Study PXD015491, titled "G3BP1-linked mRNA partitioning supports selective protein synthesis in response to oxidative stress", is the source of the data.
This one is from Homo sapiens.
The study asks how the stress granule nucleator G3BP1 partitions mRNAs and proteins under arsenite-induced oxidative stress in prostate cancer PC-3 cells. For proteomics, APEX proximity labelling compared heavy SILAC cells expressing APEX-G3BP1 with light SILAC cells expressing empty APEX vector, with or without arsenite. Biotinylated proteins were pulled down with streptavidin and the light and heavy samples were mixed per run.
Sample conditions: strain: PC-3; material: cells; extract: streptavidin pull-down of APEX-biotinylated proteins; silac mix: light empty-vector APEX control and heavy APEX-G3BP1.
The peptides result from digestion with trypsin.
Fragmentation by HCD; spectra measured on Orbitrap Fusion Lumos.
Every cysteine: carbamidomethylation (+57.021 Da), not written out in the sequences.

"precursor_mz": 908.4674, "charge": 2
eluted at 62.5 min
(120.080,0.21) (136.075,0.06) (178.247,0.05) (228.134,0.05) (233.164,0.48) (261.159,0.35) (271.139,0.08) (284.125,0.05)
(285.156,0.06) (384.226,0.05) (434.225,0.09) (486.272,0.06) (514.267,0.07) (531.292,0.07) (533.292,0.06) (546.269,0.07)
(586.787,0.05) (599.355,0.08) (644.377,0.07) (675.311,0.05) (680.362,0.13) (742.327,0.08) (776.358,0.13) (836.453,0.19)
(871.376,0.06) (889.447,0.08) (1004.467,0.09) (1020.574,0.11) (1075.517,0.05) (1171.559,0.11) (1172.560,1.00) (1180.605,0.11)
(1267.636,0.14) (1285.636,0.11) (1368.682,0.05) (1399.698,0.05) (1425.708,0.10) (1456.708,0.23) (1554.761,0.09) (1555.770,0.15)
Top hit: LFVGNLPADITEDEFK(+8) 0.99
Formula: C77[13C]6H126N16[15N]2O27
Calculated mass: 1814.9182 Da
Precursor mass error: +1.1 ppm
Share of listed intensity explained: 73%
Bond coverage: 11 of 15
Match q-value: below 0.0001
Source protein: Splicing factor, proline- and glutamine-rich (SFPQ, P23246)
Protein's organism: Homo sapiens
Measured neutral mass: 1814.920 Da
Stretches of unproven order: L1-F2, D13-K16
Fragment assignments: 120.080 is imm(F) | 228.134 is int NL | 233.164 is a2 | 261.159 is b2 | 271.139 is int VGN | 284.125 is int PAD | 285.156 is int GNL | 384.226 is int VGNL | 514.267 is b5-NH3 | 531.292 is b5 | 546.269 is y4 | 586.787 is y10^2 | 644.377 is b6 | 675.311 is y5 | 776.358 is y6 | 889.447 is y7 | 1004.467 is y8 | 1075.517 is y9 | 1172.560 is y10 | 1267.636 is y11-H2O | 1285.636 is y11 | 1368.682 is b13-NH3 | 1399.698 is y12 | 1456.708 is y13 | 1555.770 is y14